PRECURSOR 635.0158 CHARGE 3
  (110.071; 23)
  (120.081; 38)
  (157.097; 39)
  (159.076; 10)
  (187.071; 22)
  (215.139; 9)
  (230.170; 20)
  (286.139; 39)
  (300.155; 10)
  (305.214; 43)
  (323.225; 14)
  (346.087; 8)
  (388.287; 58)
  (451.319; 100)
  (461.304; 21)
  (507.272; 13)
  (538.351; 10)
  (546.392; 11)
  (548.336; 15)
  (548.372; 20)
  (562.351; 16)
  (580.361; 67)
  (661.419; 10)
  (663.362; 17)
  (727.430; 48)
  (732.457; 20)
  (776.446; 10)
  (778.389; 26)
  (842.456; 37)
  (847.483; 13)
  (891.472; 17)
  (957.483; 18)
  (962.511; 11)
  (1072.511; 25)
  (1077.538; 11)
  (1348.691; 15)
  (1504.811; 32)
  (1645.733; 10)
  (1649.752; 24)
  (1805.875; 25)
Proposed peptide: VGELK[TMTpro]DDDFEK[TMTpro]
Conf.: secure
Other contenders: nothing close
Mass error: +1.3 ppm; Intensity explained: 68%; Cleavages seen: 9 of 10; Protein: Dual specificity mitogen-activated protein kinase kinase 1 (Map2k1, Q01986); Position in protein: 60-70; Precursor neutral mass: 1902.026 Da; Stretches of unproven order: V1-G2
Fragment annotation: immonium F (120.081), b2 (157.097), internal GE-CO (159.076), internal GE (187.071), b3 (286.139), internal GEL (300.155), cleaved tag (305.214), internal DDD (346.087), y1 (451.319), internal LK[TMTpro] (546.392), internal K[TMTpro]D (548.336), y2-H2O (562.351), y2 (580.361), internal LK[TMTpro]D (661.419), internal K[TMTpro]DD (663.362), y3 (727.430), internal GELK[TMTpro] (732.457), internal LK[TMTpro]DD (776.446), internal K[TMTpro]DDD (778.389), y4 (842.456), y5 (957.483), y6 (1072.511), y7 (1504.811)

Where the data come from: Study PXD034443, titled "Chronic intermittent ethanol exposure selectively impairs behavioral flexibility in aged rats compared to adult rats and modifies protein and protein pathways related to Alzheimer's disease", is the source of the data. The sample comes from Rattus norvegicus. Experimental condition: material: hippocampus; time: aged (70 weeks old at start); extract: phosphopeptide enrichment; tmt mix: ethanol gavage and water gavage rats; fraction: 4. Digestion: trypsin. The instrument used was Q Exactive HF.